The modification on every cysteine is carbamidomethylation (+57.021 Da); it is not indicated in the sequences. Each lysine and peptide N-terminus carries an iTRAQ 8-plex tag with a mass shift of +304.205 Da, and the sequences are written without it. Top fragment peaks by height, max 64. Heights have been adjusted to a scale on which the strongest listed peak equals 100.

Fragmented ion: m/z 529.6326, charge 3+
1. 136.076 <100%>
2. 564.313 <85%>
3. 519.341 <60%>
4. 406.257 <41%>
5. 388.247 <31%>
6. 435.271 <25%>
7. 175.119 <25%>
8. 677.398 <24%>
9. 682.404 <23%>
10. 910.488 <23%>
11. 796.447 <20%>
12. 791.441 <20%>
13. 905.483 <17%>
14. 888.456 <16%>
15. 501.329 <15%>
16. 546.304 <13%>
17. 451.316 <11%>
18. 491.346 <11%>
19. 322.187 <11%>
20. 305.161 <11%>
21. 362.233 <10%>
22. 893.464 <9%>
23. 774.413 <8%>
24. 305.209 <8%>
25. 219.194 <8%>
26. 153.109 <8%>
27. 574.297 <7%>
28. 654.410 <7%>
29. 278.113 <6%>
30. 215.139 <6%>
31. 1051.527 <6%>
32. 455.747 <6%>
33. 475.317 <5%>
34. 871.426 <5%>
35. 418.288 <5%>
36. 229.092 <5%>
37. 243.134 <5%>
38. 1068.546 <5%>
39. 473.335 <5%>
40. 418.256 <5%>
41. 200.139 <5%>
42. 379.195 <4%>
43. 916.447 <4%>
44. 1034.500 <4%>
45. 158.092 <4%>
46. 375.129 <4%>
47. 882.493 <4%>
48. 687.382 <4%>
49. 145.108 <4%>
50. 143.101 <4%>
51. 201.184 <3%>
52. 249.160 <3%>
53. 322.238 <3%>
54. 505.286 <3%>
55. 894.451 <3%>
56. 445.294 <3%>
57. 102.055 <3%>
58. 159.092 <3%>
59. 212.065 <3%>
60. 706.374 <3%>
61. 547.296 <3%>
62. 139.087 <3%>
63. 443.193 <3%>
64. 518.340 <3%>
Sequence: TLYNNIELFR (prob. 0.99)
Modified residues: only the fixed ones
Molecular formula: C66[13C]7H115N18[15N]O20
Calculated mass: 1585.8771 Da
Mass error: -0.7 ppm
Explained intensity: 77%
Protein: Translation initiation factor beta propellor-like domain-containing protein (PTTT1_LOCUS53453, A0A8J9TFC3)
Position in protein: 57-66
Order not fixed by the main ion series: none
Labelled peaks: 136.076 (Y immonium) | 564.313 (y4) | 519.341 (b2) | 406.257 (b1) | 435.271 (y3) | 175.119 (y1) | 677.398 (y5) | 682.404 (b3) | 910.488 (b5) | 796.447 (b4) | 791.441 (y6) | 905.483 (y7) | 888.456 (y7-17) | 501.329 (b2-18) | 546.304 (y4-18) | 491.346 (a2) | 322.187 (y2) | 305.161 (y2-17) | 893.464 (b5-17) | 774.413 (y6-17) | 654.410 (a3) | 278.113 (YN internal) | 215.139 (IE-28 internal) | 1051.527 (y8-17) | 229.092 (NN internal) | 243.134 (IE internal) | 1068.546 (y8) | 158.092 (y1-17) | 882.493 (a5) | 102.055 (E immonium)

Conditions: The sample derives from Phaeodactylum tricornutum. Conditions of this sample: material: cells. Cleavage enzyme: trypsin. Recorded on LTQ Orbitrap Velos.